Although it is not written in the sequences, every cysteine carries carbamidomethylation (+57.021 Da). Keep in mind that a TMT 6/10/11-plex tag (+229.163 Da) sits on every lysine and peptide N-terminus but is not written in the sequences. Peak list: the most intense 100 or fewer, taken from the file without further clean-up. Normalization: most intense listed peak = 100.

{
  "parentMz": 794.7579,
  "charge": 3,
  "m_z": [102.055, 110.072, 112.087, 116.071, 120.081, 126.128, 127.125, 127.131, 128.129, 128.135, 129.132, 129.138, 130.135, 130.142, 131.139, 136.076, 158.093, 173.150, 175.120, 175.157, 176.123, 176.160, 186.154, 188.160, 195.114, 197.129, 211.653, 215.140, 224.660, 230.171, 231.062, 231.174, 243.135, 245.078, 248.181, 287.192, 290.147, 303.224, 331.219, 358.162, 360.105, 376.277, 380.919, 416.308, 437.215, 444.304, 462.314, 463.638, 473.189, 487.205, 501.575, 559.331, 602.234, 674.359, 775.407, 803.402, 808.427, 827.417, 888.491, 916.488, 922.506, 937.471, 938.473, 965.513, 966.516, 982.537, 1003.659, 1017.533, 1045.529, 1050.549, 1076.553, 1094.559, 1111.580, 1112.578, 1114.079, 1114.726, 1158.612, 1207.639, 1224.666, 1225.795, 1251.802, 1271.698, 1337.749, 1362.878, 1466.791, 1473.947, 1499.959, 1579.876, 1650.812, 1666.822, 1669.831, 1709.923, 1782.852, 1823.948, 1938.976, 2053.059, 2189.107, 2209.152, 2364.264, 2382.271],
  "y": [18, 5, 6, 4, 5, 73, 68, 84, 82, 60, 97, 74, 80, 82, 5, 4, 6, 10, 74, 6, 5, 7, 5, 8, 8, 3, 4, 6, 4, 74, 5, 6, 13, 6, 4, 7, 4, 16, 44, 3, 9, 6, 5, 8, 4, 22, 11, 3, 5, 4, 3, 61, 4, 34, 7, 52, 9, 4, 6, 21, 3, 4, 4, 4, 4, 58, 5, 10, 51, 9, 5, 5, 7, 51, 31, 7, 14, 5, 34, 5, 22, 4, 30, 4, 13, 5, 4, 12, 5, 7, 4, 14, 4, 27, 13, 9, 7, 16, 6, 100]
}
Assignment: TLN(+0.98)DELEIIEGMKFDR [99%]
Chemical formula: C99[13C]8H174N22[15N]2O34S | Monoisotopic mass: 2381.2554 Da | Precursor mass error: -1.5 ppm | Matched intensity: 82% | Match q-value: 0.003 | From protein: 60 kDa heat shock protein, mitochondrial (HSPD1, P10809) | Position in protein: 206-221 | Protein's organism: Homo sapiens | Neutral mass: 2381.252 Da | Residues whose order the peaks leave open: G11-K13
Matched peaks: 175.120 y1; 290.147 y2; 437.215 y3; 982.537 y6; 1111.580 y7; 1224.666 y8; 1337.749 y9; 1466.791 y10; 1579.876 y11; 1823.948 y13; 1938.976 y14; 331.219 b1; 444.304 b2; 559.331 b3; 674.359 b4; 803.402 b5; 916.488 b6; 1045.529 b7; 1158.612 b8; 1271.698 b9; 158.093 y1-NH3; 965.513 y6-NH3; 1094.559 y7-NH3; 1207.639 y8-NH3; 1017.533 y15-H2O 2+; 303.224 a1; 416.308 a2; 775.407 a5; 888.491 a6; 2382.271 precursor; 215.140 EL-CO internal; 231.062 N(+0.98)D internal; 243.135 EL internal; 245.078 DE internal; 358.162 DEL internal; 360.105 N(+0.98)DE internal; 473.189 LN(+0.98)DE internal; 487.205 DELE internal; 102.055 imm E; 112.087 imm R-NH3; 120.081 imm F; 230.171 whole tag; 126.128 reporter ion; 127.125 reporter ion; 127.131 reporter ion; 128.129 reporter ion; 128.135 reporter ion; 129.132 reporter ion; 129.138 reporter ion; 130.135 reporter ion; 130.142 reporter ion; 131.139 reporter ion; 176.123 y1 13C; 231.174 whole tag 13C; 966.516 y6-NH3 13C

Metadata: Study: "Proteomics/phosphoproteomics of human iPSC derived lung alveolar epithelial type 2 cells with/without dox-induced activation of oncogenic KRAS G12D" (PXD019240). The sample is from Homo sapiens. Sample conditions: strain: iPSC line with NKX2-1 GFP and SFTPC tdTomato reporters; material: iPSC-derived alveolar epithelial type 2 cells; genotype: doxycycline-inducible KRAS G12D in AAVS1; extract: whole proteome; tmt mix: doxycycline vs vehicle. Cleaved with trypsin. The mass spectrometer was Q Exactive HF-X. Fragment m/z values are singly charged equivalents where a charge could be assigned, and as recorded otherwise.